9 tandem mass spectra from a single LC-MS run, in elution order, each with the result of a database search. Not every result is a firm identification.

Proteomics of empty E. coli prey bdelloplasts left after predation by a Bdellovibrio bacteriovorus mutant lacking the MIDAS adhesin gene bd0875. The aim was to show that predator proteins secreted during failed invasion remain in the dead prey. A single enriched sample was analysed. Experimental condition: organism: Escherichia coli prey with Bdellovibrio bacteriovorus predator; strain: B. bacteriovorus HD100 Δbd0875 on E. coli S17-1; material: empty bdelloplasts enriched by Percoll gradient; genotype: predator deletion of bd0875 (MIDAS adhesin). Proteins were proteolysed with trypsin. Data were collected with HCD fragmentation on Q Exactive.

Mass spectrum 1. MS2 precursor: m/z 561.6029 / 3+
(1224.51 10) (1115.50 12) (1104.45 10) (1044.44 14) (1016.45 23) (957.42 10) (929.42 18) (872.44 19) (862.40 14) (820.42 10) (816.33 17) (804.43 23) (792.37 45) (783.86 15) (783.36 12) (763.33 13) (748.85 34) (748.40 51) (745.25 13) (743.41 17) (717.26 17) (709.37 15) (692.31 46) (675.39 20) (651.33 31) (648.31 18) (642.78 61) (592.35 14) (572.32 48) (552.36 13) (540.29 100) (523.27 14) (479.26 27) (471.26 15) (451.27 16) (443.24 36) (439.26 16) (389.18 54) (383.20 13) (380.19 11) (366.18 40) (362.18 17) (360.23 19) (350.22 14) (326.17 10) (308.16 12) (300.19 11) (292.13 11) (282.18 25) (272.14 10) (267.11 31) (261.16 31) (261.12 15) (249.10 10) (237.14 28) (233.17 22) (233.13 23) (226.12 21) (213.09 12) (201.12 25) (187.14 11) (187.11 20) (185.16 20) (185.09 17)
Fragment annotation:
y4 443.24
y5 540.29
y11++ 642.78
y12++ 692.31
y13++ 748.85
y14++ 792.37
b2 187.11
b3 300.19
y2-NH3 272.14
y5-NH3 523.27
y10-NH3 1104.45
y14-H2O++ 783.36
y14-NH3++ 783.86
b3-H2O 282.18
int PPGN 366.18
Putative peptide: VSLVYGQMNEPPGNR with a sodium ion in place of a proton (+21.982 Da); the site is not settled
Confidence in the match: tentative, 40%
Other candidates: none of these (tentative, 60%)

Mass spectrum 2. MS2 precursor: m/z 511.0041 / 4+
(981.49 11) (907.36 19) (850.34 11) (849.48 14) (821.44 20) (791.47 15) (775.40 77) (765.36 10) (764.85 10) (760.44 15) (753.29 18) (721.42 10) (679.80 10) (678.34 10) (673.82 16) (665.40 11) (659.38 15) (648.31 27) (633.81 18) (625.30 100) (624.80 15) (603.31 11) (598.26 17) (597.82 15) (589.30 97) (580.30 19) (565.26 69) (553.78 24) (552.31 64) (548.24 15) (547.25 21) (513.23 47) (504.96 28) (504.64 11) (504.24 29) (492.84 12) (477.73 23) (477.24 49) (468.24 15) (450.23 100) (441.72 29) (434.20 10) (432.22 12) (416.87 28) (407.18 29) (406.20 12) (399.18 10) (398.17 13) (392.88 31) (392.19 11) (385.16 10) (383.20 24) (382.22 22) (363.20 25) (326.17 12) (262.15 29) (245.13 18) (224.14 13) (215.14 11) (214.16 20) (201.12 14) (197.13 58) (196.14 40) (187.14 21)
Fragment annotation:
y2 262.15
y3 363.20
y4 450.23
y5 565.26
y6 678.34
y7 775.40
y11++ 598.26
y12++ 679.80
y14++ 764.85
y2-NH3 245.13
y4-H2O 432.22
y5-H2O 547.25
y5-NH3 548.24
b2-H2O 224.14
b4-NH3 383.20
b6-H2O 552.31
b7-H2O 665.40
a2 214.16
int PLD 326.17
y14++ M+1 765.36
Putative peptide: QIASLGIYPAVDPLDSTSR with a calcium ion in place of two protons (+37.947 Da) (unlocalised)
Confidence in the match: good, 90%

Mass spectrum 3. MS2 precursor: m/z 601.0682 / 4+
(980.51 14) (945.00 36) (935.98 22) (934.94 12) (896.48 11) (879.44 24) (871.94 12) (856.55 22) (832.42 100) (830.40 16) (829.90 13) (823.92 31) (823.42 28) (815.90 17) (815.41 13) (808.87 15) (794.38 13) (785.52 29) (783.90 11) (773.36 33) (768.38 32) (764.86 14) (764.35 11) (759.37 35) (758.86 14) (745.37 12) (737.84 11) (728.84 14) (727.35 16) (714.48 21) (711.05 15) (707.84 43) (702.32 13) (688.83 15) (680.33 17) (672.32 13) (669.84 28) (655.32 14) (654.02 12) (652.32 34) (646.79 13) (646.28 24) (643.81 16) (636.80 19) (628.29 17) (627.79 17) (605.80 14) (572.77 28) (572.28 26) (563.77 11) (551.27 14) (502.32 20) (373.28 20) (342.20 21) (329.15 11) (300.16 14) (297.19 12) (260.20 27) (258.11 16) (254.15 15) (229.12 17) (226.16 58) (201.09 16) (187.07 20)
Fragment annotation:
y2 260.20
y3 373.28
y4 502.32
y6 714.48
y7 785.52
y8 856.55
y13++ 727.35
y14++ 783.90
y15++ 832.42
y16++ 896.48
y17++ 945.00
y18++ 980.51
y18+++ 654.02
b4 329.15
b11++ 551.27
b13++ 643.81
b14++ 707.84
b15++ 773.36
b16++ 808.87
y15-H2O++ 823.42
y15-NH3++ 823.92
b15-H2O++ 764.35
int EG 187.07
int AE 201.09
int PK 226.16
int VE 229.12
int AEG 258.11
int APK 297.19
int EGI 300.16
int LVE 342.20
b15-H2O++ M+1 764.86
Putative peptide: AAEGIAPKPLDANQMAALVELLK plus a calcium ion in place of two protons (+37.947 Da), site not determined
Confidence in the match: good, 90%

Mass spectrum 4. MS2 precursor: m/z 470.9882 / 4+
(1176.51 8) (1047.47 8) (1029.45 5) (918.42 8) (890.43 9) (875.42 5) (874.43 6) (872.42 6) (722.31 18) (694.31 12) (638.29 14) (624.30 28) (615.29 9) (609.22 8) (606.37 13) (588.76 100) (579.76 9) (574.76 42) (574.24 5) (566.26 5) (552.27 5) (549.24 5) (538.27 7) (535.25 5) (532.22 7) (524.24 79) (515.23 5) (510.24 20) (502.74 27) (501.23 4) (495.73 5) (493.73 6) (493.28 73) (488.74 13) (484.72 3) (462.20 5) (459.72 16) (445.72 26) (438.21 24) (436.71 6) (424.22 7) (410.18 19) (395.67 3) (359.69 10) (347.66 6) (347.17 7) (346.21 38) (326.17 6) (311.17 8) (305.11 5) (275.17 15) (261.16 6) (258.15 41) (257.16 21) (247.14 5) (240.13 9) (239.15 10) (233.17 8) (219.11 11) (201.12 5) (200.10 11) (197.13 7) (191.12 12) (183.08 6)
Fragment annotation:
y2 275.17
y3 346.21
y4 493.28
y4++ 247.14
y5 606.37
b6 609.22
b7 722.31
b9 918.42
b10 1047.47
b11 1176.51
y2-H2O 257.16
b5-H2O 424.22
b10-H2O 1029.45
a3 258.15
a7 694.31
a9 890.43
int PVE 326.17
int FAQ 347.17
Putative peptide: GDLGVEIPVEEVIFAQK and a calcium ion in place of two protons (+37.947 Da), position not fixed by the fragments
Confidence in the match: good, 90%

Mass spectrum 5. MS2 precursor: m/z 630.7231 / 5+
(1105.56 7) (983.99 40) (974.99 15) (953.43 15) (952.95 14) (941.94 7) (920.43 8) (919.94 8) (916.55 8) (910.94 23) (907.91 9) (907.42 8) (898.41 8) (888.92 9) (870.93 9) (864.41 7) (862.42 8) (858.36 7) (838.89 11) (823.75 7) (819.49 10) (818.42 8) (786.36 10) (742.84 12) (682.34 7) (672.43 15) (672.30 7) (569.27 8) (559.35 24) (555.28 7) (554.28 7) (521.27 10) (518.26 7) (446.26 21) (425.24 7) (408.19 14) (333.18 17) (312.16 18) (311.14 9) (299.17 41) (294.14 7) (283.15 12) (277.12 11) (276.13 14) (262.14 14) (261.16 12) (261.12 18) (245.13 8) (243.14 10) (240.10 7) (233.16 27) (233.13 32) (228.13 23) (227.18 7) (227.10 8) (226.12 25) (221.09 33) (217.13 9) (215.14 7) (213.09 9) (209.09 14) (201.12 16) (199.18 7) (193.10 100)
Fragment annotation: none
Putative peptide: unknown

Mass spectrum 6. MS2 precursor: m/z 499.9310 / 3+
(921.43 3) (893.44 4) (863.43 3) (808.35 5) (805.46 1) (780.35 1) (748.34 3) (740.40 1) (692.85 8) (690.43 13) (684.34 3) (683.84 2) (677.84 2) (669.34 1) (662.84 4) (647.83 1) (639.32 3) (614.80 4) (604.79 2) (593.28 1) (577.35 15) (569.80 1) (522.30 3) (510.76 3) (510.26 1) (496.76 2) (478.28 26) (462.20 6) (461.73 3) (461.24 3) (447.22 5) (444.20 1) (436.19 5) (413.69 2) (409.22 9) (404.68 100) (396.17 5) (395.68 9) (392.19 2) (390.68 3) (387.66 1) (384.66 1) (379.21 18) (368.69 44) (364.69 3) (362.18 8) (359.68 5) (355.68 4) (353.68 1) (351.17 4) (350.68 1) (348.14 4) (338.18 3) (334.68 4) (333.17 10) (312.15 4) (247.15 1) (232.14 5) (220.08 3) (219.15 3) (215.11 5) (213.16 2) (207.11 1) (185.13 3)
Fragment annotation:
y2 232.14
y3 379.21
y4 478.28
y5 577.35
y6 690.43
y13++ 692.85
b8 808.35
b9 921.43
y2-NH3 215.11
y3-NH3 362.18
y7-NH3++ 413.69
y10-H2O++ 569.80
y13-H2O++ 683.84
y13-NH3++ 684.34
a9 893.44
Putative peptide: LGGNSLLDLVVFGR with a calcium ion in place of two protons (+37.947 Da); the site is not settled
Confidence in the match: tentative, 40%
Other candidates: none of these (tentative, 60%)

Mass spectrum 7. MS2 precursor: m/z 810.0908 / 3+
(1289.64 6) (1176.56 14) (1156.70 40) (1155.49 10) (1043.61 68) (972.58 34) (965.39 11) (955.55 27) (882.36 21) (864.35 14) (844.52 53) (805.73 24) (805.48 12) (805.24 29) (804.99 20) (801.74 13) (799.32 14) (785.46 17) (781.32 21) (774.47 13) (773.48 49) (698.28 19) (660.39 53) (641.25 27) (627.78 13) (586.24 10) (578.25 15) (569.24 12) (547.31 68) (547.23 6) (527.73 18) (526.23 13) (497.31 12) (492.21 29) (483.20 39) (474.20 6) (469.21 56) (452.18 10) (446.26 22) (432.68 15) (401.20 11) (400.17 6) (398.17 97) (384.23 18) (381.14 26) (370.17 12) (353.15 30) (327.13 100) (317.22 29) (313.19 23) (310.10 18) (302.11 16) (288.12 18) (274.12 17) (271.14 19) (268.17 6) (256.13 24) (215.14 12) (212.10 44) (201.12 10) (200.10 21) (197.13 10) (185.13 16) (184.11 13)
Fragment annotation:
y3 317.22
y4 446.26
y5 547.31
y6 660.39
y7 773.48
y8 844.52
y9 972.58
y10 1043.61
y11 1156.70
b2 212.10
b3 327.13
b4 398.17
b5 469.21
b6 526.23
b7 641.25
b8 698.28
b9 799.32
y9-NH3 955.55
b3-NH3 310.10
b4-NH3 381.14
b5-NH3 452.18
b9-H2O 781.32
b10-H2O 882.36
b13-H2O 1155.49
a2 184.11
a4 370.17
int LA 185.13
int IT-H2O 197.13
int AQ 200.10
int TV 201.12
int IT 215.14
int AQA 271.14
int TEG 288.12
int LAQ 313.19
int LAQA 384.23
int ITEG 401.20
Putative peptide: (+26)-ANDAAGDGTTTATVLAQAIITEGLK
Confidence in the match: good, 90%
Precursor error: +0.5 ppm

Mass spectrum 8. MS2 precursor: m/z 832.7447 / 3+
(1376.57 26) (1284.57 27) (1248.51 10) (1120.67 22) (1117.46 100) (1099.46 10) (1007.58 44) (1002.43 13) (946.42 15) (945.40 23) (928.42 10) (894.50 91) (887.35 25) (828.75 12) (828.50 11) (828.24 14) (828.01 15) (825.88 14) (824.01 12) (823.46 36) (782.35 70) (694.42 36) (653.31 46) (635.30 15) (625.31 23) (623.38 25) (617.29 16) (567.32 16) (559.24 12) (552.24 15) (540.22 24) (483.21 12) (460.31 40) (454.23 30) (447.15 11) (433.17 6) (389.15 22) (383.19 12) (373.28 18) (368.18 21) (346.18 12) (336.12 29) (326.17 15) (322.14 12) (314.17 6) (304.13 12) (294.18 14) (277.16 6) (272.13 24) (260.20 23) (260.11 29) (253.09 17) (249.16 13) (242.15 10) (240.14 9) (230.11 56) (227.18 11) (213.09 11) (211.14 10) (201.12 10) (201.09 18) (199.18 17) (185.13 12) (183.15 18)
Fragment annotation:
y2 260.20
y3 373.28
y4 460.31
y5 623.38
y6 694.42
y7 823.46
y8 894.50
y9 1007.58
y10 1120.67
b3 368.18
b4 483.21
b5 540.22
b6 653.31
b7 782.35
b9 1002.43
b10 1117.46
b10++ 559.24
b11 1248.51
b12 1376.57
b6-H2O 635.30
b10-H2O 1099.46
b17-H2O++ 928.42
a6 625.31
int IA 185.13
int LI-CO 199.18
int AE 201.09
int SL 201.12
int LI 227.18
int QL 242.15
int HN(deam) 253.09
int MQ 260.11
int AEA 272.13
int AYS-H2O 304.13
int IAE 314.17
int AYS 322.14
int YGD 336.12
Putative peptide: MVHN(deam)GIEYGDMQLIAEAYSLLK
Confidence in the match: firm, 98%
Precursor error: +1.9 ppm

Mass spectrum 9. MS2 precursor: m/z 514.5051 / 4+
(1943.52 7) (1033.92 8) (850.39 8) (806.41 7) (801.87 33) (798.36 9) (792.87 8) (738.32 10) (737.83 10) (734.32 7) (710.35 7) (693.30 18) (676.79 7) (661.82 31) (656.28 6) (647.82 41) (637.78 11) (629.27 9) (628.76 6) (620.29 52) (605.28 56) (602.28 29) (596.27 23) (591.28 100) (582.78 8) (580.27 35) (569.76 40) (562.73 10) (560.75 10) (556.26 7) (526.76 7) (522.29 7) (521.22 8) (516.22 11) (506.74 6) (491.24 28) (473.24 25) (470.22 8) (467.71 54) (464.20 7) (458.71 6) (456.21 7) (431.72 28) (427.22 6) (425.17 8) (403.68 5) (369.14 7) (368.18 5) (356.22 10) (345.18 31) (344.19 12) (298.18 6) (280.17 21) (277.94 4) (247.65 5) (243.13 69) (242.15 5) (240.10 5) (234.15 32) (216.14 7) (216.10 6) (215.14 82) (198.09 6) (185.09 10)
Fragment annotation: none
Putative peptide: none found